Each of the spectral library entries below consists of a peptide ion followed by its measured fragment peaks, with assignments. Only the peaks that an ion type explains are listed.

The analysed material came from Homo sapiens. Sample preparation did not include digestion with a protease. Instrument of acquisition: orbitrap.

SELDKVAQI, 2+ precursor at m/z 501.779
871.447,42 "b8"
786.473,372 "y7"
769.445,88 "y7-NH3"
743.400,107 "b7"
673.387,239 "y6"
672.351,75 "b6"
655.378,142 "y6-H2O"
654.348,54 "b6-H2O"
558.361,53 "y5"
456.282,226 "internal LDKV"
414.234,44 "internal DKVA"
357.214,91 "internal LDK"
343.200,56 "internal DKV"
260.161,43 "y2"
243.134,130 "y2-NH3"
242.151,112 "y2-H2O"
217.082,782 "b2"
189.088,863 "a2"
132.102,296 "y1"
102.056,73 "imm. E"
101.072,97 "imm. Q"
86.097,999 "imm. L/I"
84.082,109 "imm. K-NH3"
84.045,97 "imm. E-H2O"
72.082,162 "imm. V"
Probability correct: 99%

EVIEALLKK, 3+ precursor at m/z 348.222
814.539,165 "y7"
701.457,266 "y6"
683.447,525 "y6-H2O"
572.413,360 "y5"
501.376,85 "y4"
427.255,26 "internal IEAL"
388.291,124 "y3"
351.232,40 "y6^2"
324.191,11 "b3-H2O"
314.171,65 "internal IEA"
298.213,12 "internal ALL"
275.208,125 "y2"
272.185,12 "y7^3"
257.197,35 "y2-H2O"
243.134,132 "internal IE"
242.186,87 "internal LK"
229.119,19 "b2"
215.139,166 "internal IE-CO"
211.107,59 "b2-H2O"
201.123,131 "a2"
201.086,28 "internal EA"
185.128,26 "internal AL"
183.076,16 "internal EA-H2O"
173.092,24 "internal EA-CO"
157.133,33 "internal AL-CO"
147.113,82 "y1"
130.086,37 "y1-NH3"
129.103,221 "y1-H2O"
102.056,78 "a1"
86.097,999 "imm. L/I"
84.081,94 "imm. K-NH3"
84.045,105 "imm. E-H2O"
Probability correct: 99%

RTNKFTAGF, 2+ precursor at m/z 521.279
1041.551,999 "parent"
876.473,63 "b8"
858.465,34 "b8-H2O"
848.474,26 "a8"
819.445,81 "b7"
801.441,62 "b7-H2O"
791.452,176 "a7"
748.412,54 "b6"
730.410,79 "b6-H2O"
720.418,92 "a6"
647.367,64 "b5"
629.353,146 "b5-H2O"
619.371,38 "a5"
500.297,77 "b4"
374.712,23 "b6^2"
372.201,26 "b3"
294.147,25 "y3"
223.109,115 "y2"
166.087,121 "y1"
120.081,178 "imm. F"
84.082,98 "imm. K-NH3"
74.061,36 "imm. T"
Probability correct: 99%

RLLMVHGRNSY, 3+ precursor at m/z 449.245
1345.726,999 "parent"
832.402,29 "y7"
733.340,782 "y6"
613.389,408 "b5"
596.277,507 "y5"
585.391,301 "a5"
574.315,16 "b10-NH3^2"
514.319,424 "b4"
486.323,88 "a4"
443.566,58 "parent-NH3^3"
383.277,199 "b3"
375.728,17 "b6^2"
355.283,21 "a3"
270.193,41 "b2"
182.082,59 "y1"
136.076,394 "imm. Y"
112.087,20 "imm. R-NH3"
110.072,724 "imm. H"
104.053,139 "imm. M"
Probability correct: 99%

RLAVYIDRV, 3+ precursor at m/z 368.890
665.364,295 "y5"
603.362,213 "b5"
575.368,172 "a5"
502.300,606 "y4"
440.299,695 "b4"
412.304,475 "a4"
389.215,411 "y3"
385.219,14 "internal IDR"
372.188,31 "y3-NH3"
341.230,513 "b3"
313.236,153 "a3"
277.156,10 "internal YI"
274.188,181 "y2"
272.136,10 "internal DR"
270.193,54 "b2"
257.162,41 "y2-NH3"
251.653,17 "y4^2"
249.160,72 "internal YI-CO"
136.076,999 "imm. Y"
112.088,12 "imm. R-NH3"
86.097,335 "imm. L/I"
Probability correct: 99%